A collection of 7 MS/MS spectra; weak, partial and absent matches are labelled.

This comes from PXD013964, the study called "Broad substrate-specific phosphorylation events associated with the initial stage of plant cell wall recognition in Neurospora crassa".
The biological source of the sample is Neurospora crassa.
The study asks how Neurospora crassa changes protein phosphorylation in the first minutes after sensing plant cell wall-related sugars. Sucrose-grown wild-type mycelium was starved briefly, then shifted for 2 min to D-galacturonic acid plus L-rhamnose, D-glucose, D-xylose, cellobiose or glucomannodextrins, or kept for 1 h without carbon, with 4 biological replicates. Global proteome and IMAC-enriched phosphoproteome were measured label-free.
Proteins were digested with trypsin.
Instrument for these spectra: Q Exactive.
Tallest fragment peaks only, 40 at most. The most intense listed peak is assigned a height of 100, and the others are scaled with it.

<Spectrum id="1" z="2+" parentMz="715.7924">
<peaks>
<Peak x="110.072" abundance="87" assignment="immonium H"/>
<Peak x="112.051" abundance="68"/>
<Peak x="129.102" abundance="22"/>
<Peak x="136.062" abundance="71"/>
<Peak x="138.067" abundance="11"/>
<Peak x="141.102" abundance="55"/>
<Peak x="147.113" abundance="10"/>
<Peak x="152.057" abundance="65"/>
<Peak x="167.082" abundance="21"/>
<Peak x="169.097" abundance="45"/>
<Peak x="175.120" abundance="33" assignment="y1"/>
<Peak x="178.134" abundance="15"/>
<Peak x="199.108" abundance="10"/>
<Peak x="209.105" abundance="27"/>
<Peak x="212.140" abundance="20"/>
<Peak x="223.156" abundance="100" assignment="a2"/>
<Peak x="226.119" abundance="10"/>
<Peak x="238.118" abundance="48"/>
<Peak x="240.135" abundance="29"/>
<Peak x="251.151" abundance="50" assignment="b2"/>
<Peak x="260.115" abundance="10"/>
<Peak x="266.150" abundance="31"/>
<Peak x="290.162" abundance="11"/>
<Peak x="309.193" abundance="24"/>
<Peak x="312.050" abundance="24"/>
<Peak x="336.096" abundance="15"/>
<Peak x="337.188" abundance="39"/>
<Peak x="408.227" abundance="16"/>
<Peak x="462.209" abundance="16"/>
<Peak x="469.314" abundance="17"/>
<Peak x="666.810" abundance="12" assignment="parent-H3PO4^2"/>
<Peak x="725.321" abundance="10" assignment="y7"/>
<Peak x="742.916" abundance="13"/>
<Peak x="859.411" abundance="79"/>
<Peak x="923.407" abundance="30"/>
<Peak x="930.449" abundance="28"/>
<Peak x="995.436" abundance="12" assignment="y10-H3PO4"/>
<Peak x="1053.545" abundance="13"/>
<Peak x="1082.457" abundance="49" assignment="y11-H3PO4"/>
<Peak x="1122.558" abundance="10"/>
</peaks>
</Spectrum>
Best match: HISS[Phospho]NSMSSTSGR
Est. probability: 0.45
Other candidates: HISSNS[Phospho]MSSTSGR (0.20); HIS[Phospho]SNSMSSTSGR (0.15)

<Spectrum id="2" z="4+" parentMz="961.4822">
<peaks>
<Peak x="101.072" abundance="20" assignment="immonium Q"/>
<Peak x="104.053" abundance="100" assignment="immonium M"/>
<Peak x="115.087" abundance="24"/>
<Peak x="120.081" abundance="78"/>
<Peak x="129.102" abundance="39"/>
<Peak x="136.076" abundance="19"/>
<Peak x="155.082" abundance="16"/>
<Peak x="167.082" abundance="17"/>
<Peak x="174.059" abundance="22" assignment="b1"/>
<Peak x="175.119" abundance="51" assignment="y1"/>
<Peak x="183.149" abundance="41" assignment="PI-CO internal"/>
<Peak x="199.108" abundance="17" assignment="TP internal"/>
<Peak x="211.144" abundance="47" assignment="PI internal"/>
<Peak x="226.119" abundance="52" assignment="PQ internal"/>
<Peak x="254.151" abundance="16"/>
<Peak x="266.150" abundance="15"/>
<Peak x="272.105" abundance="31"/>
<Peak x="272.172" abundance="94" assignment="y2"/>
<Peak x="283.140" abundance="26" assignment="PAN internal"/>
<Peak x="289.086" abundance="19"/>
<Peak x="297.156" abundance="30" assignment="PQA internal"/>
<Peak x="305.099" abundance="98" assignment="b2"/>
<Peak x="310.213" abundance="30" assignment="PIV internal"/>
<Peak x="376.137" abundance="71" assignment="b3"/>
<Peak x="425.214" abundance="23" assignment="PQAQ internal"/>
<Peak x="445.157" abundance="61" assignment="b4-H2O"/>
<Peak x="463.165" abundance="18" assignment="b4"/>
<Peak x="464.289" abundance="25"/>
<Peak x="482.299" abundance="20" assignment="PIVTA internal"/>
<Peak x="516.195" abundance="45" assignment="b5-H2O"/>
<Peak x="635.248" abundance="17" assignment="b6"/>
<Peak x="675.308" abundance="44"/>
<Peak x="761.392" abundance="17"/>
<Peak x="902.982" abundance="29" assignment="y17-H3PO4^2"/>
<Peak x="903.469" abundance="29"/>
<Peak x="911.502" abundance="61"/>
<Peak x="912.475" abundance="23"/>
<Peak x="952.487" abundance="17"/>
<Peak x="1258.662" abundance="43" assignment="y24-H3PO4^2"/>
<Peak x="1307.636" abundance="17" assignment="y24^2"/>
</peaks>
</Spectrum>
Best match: [Acetyl]-MMASATPIVTALPQAQSTVS[Phospho]PTAQLPANSPIMRSPR
Est. probability: 0.80

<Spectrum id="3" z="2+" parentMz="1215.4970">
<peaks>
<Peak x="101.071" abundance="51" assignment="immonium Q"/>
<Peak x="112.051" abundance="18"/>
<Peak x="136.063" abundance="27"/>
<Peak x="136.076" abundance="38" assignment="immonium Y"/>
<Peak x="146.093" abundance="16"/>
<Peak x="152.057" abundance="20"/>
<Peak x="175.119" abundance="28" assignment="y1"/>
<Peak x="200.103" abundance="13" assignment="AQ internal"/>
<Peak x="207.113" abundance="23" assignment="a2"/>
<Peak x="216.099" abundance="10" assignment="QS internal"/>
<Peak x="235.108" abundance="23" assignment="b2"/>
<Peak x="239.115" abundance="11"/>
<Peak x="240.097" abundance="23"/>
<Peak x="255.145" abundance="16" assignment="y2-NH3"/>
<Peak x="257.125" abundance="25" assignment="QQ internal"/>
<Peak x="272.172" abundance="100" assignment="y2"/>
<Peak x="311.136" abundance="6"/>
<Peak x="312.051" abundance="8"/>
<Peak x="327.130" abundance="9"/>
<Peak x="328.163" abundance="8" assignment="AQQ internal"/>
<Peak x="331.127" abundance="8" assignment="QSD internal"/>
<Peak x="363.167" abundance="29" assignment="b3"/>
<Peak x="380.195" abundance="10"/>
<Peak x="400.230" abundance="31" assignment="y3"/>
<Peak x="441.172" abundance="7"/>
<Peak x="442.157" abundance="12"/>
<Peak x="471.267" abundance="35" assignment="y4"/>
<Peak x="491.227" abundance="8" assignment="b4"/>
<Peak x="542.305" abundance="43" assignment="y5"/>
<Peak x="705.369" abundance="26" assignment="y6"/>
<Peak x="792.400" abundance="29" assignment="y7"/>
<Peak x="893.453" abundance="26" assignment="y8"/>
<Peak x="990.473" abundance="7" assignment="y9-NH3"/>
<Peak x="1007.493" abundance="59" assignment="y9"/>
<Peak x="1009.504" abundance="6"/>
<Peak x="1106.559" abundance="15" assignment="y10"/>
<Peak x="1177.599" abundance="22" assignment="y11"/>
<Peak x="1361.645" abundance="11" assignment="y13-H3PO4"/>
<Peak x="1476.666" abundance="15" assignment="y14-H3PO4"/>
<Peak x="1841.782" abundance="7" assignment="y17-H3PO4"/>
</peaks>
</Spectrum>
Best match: YAQQSDYDS[Phospho]DAVNTSYAAQPR
Est. probability: 0.98
Calculated monoisotopic mass: 2428.9809 Da | Intensity explained: 80% | Stretches of unproven order: Y1-A2, S5-D10

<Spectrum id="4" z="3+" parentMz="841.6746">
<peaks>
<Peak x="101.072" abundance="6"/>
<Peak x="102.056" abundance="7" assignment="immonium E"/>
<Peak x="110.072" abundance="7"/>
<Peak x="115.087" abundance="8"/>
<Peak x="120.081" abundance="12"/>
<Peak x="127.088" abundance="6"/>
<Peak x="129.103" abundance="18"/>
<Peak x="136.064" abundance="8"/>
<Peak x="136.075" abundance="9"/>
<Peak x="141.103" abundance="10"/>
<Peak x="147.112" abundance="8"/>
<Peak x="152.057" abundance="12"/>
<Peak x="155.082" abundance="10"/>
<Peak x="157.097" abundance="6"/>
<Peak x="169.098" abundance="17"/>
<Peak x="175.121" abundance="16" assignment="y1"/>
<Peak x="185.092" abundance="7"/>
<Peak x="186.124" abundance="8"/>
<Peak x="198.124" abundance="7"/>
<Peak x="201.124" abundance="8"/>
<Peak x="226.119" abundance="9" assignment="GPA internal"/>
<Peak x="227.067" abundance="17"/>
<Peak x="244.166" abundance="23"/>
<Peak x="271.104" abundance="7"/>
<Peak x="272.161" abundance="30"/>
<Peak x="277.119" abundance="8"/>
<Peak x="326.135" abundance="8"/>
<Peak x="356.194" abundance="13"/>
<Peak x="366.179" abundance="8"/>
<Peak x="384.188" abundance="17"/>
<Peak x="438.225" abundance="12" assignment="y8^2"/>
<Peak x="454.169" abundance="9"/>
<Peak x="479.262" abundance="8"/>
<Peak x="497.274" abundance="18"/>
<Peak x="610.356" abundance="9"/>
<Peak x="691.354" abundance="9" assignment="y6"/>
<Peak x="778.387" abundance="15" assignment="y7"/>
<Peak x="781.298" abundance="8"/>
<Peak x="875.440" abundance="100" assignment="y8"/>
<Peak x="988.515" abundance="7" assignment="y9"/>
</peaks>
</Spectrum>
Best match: S[Phospho]SSKEES[Phospho]ENGDGPALPSSATWAR
Est. probability: 0.10
Other candidates: S[Phospho]S[Phospho]SKEESENGDGPALPSSATWAR (0.10); S[Phospho]SS[Phospho]KEESENGDGPALPSSATWAR (0.10); SS[Phospho]SKEES[Phospho]ENGDGPALPSSATWAR (0.10)

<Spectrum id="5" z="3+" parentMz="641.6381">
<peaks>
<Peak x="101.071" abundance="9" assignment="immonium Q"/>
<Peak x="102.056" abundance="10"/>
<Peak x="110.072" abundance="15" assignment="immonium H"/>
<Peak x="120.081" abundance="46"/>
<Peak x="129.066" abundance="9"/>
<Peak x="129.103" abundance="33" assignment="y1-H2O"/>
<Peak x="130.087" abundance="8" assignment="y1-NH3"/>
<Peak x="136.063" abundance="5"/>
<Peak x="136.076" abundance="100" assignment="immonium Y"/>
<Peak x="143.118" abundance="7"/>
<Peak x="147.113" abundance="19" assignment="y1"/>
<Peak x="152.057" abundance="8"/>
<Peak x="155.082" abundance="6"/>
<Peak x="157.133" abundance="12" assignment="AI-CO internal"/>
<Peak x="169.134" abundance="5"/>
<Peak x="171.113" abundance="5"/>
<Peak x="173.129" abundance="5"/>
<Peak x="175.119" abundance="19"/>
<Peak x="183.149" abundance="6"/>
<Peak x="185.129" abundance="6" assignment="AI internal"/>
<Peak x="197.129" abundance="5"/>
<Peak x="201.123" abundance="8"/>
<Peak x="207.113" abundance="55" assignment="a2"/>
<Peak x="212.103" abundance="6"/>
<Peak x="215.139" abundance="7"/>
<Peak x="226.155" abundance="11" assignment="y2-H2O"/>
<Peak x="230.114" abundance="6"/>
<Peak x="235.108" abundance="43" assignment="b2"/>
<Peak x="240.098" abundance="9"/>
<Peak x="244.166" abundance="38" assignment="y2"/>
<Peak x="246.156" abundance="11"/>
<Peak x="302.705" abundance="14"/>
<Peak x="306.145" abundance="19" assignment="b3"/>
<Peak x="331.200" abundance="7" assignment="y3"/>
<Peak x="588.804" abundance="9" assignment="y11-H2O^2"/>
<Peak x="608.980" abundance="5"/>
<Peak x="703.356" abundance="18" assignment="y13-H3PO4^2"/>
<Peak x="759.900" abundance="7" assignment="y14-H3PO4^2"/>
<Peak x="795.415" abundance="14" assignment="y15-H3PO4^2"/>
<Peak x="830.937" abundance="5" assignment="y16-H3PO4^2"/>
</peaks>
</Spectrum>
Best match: YAAIT[Phospho]QPRPHSGMTSPK with an M+1 precursor
Est. probability: 0.90
Calculated monoisotopic mass: 1920.8917 Da | Intensity explained: 68% | Stretches of unproven order: Y1-A2, I4-T14

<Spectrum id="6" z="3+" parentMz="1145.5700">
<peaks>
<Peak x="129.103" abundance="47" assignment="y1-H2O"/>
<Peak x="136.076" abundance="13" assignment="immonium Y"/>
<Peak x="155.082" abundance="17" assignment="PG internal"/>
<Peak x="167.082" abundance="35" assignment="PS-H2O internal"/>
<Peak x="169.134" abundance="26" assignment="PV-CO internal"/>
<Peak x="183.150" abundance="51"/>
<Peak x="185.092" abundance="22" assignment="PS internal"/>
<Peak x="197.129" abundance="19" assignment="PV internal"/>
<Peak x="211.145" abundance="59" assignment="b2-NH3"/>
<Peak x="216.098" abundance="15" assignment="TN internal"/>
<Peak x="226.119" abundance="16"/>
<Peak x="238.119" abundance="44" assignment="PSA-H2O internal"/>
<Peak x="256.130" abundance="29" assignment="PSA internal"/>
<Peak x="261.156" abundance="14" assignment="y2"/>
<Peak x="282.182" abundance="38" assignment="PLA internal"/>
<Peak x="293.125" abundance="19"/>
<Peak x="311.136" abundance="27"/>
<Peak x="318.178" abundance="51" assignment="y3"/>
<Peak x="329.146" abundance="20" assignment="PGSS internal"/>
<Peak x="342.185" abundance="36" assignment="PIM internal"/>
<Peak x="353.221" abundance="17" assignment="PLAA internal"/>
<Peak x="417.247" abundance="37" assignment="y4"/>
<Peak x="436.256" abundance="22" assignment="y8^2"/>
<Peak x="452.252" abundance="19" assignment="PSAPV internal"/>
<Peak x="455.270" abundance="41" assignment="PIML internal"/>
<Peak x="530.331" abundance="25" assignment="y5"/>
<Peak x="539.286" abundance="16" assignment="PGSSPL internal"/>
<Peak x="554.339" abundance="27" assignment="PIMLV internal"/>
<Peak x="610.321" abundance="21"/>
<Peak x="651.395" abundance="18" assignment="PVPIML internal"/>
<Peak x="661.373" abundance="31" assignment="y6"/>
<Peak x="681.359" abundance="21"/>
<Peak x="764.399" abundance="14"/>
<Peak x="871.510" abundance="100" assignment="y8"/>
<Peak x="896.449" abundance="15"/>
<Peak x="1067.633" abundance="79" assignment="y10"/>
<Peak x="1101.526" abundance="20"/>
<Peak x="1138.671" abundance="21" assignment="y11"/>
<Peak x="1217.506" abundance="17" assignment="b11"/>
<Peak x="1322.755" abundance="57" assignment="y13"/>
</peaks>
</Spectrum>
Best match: VKESTSS[Phospho]PSAYPGSSPLAATNPSAPVPIMLVGNK
Est. probability: 0.45
Other candidates: VKESTS[Phospho]SPSAYPGSSPLAATNPSAPVPIMLVGNK (0.15); VKESTSSPS[Phospho]AYPGSSPLAATNPSAPVPIMLVGNK (0.10); VKES[Phospho]TSSPSAYPGSSPLAATNPSAPVPIMLVGNK (0.10)

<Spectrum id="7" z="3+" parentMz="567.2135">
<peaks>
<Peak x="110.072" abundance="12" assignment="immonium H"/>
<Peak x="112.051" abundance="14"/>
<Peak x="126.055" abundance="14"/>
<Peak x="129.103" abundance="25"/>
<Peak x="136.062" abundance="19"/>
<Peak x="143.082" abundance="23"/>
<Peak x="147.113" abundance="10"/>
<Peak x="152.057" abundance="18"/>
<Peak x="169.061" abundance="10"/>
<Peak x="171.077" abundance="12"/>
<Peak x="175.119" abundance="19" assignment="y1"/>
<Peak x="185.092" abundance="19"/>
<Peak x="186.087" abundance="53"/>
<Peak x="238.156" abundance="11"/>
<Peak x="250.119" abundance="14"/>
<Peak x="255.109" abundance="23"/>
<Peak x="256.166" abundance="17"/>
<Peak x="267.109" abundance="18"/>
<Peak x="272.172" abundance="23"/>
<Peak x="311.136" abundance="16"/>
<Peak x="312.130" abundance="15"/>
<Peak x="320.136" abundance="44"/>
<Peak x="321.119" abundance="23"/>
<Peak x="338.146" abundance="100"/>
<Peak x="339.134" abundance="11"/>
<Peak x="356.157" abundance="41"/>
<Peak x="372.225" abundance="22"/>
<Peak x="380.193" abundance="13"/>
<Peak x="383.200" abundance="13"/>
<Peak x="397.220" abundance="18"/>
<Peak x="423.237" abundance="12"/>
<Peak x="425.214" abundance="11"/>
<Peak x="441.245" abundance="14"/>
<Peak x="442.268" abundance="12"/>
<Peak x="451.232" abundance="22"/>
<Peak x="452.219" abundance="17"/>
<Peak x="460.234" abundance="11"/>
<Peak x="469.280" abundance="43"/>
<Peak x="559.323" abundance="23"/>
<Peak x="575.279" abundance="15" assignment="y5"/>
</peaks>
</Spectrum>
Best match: S[Phospho]MTTGDDHAEPESSR
Est. probability: 0.30
Other candidates: SMT[Phospho]TGDDHAEPESSR (0.20); SMTT[Phospho]GDDHAEPESSR (0.15)